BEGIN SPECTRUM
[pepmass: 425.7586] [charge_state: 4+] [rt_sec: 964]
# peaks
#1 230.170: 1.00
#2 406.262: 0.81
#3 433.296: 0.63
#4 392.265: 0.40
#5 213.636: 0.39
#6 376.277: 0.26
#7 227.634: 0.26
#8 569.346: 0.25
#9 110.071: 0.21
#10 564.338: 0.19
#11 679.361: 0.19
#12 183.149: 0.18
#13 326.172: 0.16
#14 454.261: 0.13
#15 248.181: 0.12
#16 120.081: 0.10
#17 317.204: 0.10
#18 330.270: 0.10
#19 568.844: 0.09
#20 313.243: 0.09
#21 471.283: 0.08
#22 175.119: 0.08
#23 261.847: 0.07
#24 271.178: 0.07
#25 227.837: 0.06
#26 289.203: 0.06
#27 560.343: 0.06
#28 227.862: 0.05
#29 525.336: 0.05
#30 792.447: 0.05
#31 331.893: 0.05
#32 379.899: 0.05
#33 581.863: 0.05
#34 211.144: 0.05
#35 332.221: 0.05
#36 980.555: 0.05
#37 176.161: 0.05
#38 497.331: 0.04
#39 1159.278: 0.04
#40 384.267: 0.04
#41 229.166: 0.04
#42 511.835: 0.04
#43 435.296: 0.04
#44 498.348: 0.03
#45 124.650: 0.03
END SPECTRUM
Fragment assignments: 376.277 y1 +K(tmt); 433.296 y2 +G; 564.338 y3 +M; 679.361 y4 +N(deam); 792.447 y5 +L; 317.204 b1 +(tmt)-S; 454.261 b2 +H; 227.634 b2++; 406.262 b3++ +K(tmt); 271.178 b3+++; 568.844 b6++ +PLN(deam); 183.149 internal PL-CO; 211.144 internal PL; 326.172 internal PLN(deam); 110.071 H immonium; 230.170 tag ion
Peptide matches:
- (tmt)-SHK(tmt)PLN(deam)MGK(tmt) (high)
Modifications: a TMT 6/10/11-plex tag on the N-terminus, a TMT 6/10/11-plex tag on K3, deamidation on N6 and a TMT 6/10/11-plex tag on K9; Calculated monoisotopic mass: 1699.0059 Da; Bond coverage: 8 of 8; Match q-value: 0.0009; Measured neutral mass: 1699.005 Da; Residues whose order the peaks leave open: none

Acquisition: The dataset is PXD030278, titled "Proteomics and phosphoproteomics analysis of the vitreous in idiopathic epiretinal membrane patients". In terms of species, the sample is from Homo sapiens. The study characterizes the vitreous proteome and phosphoproteome of patients with idiopathic epiretinal membrane, compared with patients with idiopathic macular hole as controls, to find fibrosis-related biomarkers and therapeutic targets. Samples were TMT-labelled and pooled, with parallel reaction monitoring used for verification. The sample: material: vitreous humor. Protein cleavage by trypsin. The fragmentation method was HCD, and the measurements were made on Orbitrap Exploris 480.